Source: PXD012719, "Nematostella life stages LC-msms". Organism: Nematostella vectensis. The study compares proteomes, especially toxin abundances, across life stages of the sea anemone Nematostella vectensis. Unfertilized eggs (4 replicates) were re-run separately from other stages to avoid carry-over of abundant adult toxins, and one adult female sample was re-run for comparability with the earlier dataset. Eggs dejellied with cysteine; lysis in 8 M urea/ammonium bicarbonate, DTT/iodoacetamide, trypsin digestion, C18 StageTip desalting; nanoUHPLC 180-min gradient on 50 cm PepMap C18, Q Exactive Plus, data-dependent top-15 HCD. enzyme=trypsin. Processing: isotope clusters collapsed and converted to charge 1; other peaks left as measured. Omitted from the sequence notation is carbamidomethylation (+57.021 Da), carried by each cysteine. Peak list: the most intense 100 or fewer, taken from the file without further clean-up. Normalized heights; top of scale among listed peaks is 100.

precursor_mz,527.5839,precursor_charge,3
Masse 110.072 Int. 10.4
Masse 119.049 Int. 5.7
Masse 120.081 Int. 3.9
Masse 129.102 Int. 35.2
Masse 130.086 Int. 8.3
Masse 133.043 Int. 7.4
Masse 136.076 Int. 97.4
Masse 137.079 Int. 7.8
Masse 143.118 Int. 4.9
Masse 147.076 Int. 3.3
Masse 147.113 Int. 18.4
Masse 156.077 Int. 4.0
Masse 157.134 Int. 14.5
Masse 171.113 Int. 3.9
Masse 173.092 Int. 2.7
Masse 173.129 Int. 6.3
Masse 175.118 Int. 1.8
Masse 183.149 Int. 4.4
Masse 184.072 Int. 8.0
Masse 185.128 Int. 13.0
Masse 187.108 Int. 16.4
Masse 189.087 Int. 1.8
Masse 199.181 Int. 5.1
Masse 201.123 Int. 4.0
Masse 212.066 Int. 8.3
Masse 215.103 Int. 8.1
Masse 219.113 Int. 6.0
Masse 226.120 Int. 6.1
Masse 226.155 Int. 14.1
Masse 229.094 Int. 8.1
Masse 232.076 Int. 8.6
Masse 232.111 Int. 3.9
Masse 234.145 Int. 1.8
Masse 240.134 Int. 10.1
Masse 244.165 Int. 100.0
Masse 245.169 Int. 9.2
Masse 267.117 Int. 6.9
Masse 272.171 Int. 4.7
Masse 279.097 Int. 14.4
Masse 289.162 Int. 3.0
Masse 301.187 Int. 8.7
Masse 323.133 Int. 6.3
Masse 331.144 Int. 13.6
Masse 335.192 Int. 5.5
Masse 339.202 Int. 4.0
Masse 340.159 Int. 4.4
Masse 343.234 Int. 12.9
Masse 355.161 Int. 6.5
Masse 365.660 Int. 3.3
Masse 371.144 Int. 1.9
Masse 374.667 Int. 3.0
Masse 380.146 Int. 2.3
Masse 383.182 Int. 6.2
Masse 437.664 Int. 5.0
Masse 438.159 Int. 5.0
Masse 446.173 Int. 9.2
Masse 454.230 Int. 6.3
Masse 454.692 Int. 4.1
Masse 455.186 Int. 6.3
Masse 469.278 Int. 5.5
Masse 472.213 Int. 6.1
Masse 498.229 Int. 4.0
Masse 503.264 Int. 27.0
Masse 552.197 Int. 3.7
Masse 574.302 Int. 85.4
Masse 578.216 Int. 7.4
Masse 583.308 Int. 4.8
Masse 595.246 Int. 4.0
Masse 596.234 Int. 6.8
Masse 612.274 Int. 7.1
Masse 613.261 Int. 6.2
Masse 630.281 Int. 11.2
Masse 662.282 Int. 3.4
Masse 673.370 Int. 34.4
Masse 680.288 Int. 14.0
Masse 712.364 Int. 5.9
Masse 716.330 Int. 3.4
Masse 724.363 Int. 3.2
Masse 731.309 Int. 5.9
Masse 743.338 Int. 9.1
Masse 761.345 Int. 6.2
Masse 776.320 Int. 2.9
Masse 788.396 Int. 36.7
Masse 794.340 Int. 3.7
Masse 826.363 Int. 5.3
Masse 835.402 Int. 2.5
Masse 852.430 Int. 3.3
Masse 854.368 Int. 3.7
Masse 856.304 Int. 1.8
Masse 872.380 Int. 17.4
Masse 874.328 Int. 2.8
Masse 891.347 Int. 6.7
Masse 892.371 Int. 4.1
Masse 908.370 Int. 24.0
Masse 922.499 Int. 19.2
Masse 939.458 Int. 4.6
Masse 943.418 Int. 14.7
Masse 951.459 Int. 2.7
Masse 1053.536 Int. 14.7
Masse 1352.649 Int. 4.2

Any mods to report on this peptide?
No reportable modification.

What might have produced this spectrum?
NNKDGTYDVACVPK
Confidence: 0.99
Other possibilities: none in contention

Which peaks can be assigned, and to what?
244.165 y2, 136.076 immonium Y, 574.302 y5, 788.396 y7, 129.102 y1-H2O, 673.370 y6, 503.264 y4, 908.370 b8, 147.113 y1, 187.108 internal DV-CO, 279.097 internal YD, 226.155 y2-H2O, 331.144 internal VAC, 343.234 y3, 630.281 b6, 245.169 y2+i, 446.173 b8-NH3^2, 232.076 internal AC, 130.086 y1-NH3, 212.066 b2-NH3, 229.094 b2, 215.103 internal DV, 137.079 immonium Y+i, 133.043 immonium C(cam), 612.274 b6-H2O, 891.347 b8-NH3, 455.186 b4-NH3, 613.261 b6-NH3, 472.213 b4, 143.118 internal VA-CO, 340.159 b3-NH3, 1352.649 y12, 454.692 b8^2, 171.113 internal VA, 776.320 b7-NH3, 951.459 y8, 380.146 internal TYD

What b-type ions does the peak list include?
b2, b4, b6 and b8.

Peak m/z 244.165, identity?
Assignment for m/z 244.165: y2, i.e. the last 2 residues (PK), charge 1+.

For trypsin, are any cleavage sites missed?
The count is 1, after K3.